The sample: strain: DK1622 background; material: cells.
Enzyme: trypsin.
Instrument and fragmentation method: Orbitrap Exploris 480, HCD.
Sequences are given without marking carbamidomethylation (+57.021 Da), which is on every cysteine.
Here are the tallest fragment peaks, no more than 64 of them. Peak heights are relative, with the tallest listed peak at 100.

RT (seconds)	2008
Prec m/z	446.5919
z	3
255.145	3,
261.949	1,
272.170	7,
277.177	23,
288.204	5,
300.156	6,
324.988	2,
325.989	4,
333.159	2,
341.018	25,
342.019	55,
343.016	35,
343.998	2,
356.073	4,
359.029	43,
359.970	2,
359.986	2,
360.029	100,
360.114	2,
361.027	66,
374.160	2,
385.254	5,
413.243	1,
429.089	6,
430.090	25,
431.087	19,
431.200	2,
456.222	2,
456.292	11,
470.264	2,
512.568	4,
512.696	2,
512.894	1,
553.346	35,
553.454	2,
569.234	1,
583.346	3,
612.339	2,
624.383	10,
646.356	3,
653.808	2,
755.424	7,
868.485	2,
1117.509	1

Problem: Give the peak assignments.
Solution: 255.15 (y2-NH3), 272.17 (y2), 277.18 (y5^2), 385.25 (y3), 456.29 (y4), 470.26 (b5), 553.35 (y5), 583.35 (b6), 624.38 (y6), 755.42 (y7)

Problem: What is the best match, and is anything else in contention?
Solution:
1. GLIGEIMAPAIPR - 0.99